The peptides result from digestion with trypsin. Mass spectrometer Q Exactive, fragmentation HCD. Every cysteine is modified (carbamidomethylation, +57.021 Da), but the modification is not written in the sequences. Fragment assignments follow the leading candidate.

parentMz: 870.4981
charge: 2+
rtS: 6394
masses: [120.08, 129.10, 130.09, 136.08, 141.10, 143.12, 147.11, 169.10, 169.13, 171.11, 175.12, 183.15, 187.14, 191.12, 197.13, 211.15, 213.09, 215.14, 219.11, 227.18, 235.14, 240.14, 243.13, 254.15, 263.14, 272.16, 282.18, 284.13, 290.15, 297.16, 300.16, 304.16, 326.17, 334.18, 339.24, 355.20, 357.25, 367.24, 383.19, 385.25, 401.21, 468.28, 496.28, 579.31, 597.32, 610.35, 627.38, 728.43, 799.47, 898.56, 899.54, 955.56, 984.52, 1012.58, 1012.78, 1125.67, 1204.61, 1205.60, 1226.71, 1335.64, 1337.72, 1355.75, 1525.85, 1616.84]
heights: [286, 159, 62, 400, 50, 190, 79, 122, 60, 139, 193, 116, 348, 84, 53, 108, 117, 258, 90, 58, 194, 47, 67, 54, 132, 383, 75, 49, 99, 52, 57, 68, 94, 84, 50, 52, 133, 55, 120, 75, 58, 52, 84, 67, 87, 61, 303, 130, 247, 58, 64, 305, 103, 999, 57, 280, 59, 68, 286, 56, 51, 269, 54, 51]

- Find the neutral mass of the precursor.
  Subtract 1.00728 from the m/z and multiply the result by 2: 1738.982 Da.

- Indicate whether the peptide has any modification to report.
  No modifications to list.

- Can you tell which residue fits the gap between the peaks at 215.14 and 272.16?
  The gap is 57.02, which matches glycine (G), residue mass 57.02.

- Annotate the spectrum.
  175.12 [y1], 304.16 [y2], 627.38 [y5], 799.47 [y7], 955.56 [y9], 1125.67 [y11], 1226.71 [y12], 1355.75 [y13], 1525.85 [y15], 215.14 [b2], 272.16 [b3], 385.25 [b4], 728.43 [b7], 1012.58 [b11], 610.35 [y5-NH3], 197.13 [b2-H2O], 254.15 [b3-H2O], 367.24 [b4-H2O], 496.28 [b5-H2O], 597.32 [b6-H2O], 187.14 [a2], 357.25 [a4], 143.12 [int(LG-CO)], 171.11 [int(LG)], 183.15 [int(PL-CO)], 211.15 [int(PL)], 227.18 [int(LI)], 243.13 [int(IE)], 300.16 [int(GIE)], 401.21 [int(GIET)]

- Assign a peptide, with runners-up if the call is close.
  1. TLGIETLGGVATPLIER: 99%